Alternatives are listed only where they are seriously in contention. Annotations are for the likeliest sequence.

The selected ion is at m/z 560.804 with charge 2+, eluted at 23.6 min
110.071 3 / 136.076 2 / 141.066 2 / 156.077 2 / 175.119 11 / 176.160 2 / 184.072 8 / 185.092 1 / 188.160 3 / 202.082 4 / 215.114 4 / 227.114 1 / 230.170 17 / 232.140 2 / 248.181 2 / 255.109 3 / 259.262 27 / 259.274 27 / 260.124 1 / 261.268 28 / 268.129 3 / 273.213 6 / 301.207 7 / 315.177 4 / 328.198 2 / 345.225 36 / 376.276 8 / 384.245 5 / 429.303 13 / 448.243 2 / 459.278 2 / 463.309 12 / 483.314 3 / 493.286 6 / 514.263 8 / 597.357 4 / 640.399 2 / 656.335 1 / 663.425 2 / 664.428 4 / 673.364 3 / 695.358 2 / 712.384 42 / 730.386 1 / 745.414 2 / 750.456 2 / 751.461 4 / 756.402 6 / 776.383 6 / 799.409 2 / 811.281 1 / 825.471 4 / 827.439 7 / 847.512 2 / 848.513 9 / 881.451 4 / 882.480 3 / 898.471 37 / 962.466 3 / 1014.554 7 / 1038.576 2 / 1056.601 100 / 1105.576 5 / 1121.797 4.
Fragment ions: 175.119 [y1]; 215.114 [y2-NH3]; 230.170 [cleaved tag]; 232.140 [y2]; 273.213 [a1]; 301.207 [b1]; 328.198 [y3-NH3]; 345.225 [y3]; 384.245 [b2-CH4SO]; 448.243 [b2]; 483.314 [b3-CH4SO]; 597.357 [b4-CH4SO]; 656.335 [y6-NH3]; 673.364 [y6]; 712.384 [b5-CH4SO]; 756.402 [y7-CH4SO]; 776.383 [b5]; 825.471 [b6-CH4SO]
Possible sequences: {"[TMT6plex]-AM[Oxidation]VNDIGR": "99%"}
Modifications: a TMT 6/10/11-plex tag on the N-terminus and oxidation on M2
Elemental formula: C43[13C]4H82N13[15N]O15S
Monoisotopic mass: 1119.5909 Da
Matched intensity: 30%
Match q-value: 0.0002
From protein: Translation initiation factor IF-2 (infB, P17889)
Observed mass: 1119.593 Da
Order not fixed by the main ion series: V3-D5

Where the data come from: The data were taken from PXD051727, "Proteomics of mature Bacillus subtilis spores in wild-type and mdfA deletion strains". This one is from Bacillus subtilis PY79. The sample was digested using trypsin. Spectra from Orbitrap Fusion.